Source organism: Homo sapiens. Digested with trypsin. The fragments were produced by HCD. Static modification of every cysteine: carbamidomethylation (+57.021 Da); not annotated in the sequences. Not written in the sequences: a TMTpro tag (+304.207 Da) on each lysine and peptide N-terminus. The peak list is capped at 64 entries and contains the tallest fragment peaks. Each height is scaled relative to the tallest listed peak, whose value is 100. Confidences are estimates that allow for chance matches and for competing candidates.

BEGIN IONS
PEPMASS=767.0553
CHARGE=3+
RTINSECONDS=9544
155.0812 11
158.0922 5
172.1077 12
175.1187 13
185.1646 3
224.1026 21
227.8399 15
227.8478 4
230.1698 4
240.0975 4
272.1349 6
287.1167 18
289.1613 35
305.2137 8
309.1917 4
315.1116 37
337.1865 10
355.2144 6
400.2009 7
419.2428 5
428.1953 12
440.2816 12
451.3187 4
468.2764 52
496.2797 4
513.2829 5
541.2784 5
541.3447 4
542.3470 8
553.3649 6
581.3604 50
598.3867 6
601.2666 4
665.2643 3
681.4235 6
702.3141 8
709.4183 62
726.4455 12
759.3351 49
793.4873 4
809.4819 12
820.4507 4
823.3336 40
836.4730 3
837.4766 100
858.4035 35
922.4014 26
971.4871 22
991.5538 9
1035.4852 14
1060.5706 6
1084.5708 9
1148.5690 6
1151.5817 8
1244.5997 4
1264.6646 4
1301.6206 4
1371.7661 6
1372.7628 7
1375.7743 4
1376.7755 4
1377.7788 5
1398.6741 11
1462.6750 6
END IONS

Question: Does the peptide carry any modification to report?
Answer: Yes, it carries oxidation on M14.

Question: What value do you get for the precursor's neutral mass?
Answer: Neutral mass = 3 × (m/z − 1.00728) = 2298.144 Da.

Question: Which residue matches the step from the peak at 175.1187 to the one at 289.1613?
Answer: The gap amounts to 114.0426; the matching residue is asparagine (N) at residue mass 114.0429.

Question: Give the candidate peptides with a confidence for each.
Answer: YLQQPGCLLVGTNM[Oxidation]DNR
Estimated probability: 99%

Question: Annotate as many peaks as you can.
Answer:
155.0812: internal-PG
158.0922: y1-NH3+
175.1187: y1+
272.1349: y2-NH3+
289.1613: y2+
305.2137: intact tag
315.1116: internal-PGC
428.1953: internal-PGCL
440.2816: a1+
468.2764: b1+
541.2784: internal-PGCLL
553.3649: a2+
581.3604: b2+
601.2666: y5-CH4SO+
665.2643: y5+
681.4235: a3+
702.3141: y6-CH4SO+
709.4183: b3+
759.3351: y7-CH4SO+
809.4819: a4+
820.4507: b4-NH3+
823.3336: y7+
837.4766: b4+
858.4035: y8-CH4SO+
922.4014: y8+
971.4871: y9-CH4SO+
991.5538: b6+
1035.4852: y9+
1084.5708: y10-CH4SO+
1148.5690: y10+
1151.5817: b7+
1244.5997: y11-CH4SO+
1264.6646: b8+
1301.6206: y12-CH4SO+
1398.6741: y13-CH4SO+
1462.6750: y13+

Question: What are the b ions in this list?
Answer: b1, b2, b3, b4, b6, b7 and b8.

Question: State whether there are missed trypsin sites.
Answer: Missed sites: 0.

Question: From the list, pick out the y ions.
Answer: y1, y2, y5, y7, y8, y9, y10 and y13.